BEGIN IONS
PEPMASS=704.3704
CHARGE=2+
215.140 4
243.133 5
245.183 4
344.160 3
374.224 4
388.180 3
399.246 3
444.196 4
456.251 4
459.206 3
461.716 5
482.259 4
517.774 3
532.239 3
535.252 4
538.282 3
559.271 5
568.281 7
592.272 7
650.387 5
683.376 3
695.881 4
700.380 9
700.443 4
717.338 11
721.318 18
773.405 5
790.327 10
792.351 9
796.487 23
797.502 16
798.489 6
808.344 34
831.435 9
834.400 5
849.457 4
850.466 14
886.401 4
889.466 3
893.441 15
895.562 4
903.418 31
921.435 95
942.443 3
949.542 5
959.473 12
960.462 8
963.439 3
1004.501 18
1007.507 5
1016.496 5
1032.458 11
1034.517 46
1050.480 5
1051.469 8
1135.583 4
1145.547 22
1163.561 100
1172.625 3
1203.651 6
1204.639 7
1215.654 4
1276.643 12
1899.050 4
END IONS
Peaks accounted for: {"245.18": "y(2)+", "374.22": "y(3)+", "1203.65": "y(11)+", "592.27": "b(6)+", "721.32": "b(7)+", "808.34": "b(8)+", "921.44": "b(9)+", "1034.52": "b(10)+", "1163.56": "b(11)+", "1276.64": "b(12)+", "790.33": "b(8)-H2O+", "903.42": "b(9)-H2O+", "1016.50": "b(10)-H2O+", "1145.55": "b(11)-H2O+", "893.44": "a(9)+", "215.14": "LE-CO internal", "243.13": "LE internal"}
Shortlist:
#1 GFGSDKESILELI, 0.99
PTMs: none
Elemental formula: C63H102N14O22
Theoretical neutral mass: 1406.7293 Da
Error: -2.2 ppm
Bonds covered: 8 of 12
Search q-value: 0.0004
Measured neutral mass: 1406.726 Da

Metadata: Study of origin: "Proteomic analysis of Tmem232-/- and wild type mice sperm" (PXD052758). Species of origin: Mus musculus. Experimental condition: material: sperm from caudal epididymis; time: 8 weeks old; multiplexed genotypes: Tmem232 knockout and wild type. Peptides were produced with trypsin as the protease. Spectrometer: timsTOF Pro. Fragments with a clear isotope pattern were recalculated as singly charged ions.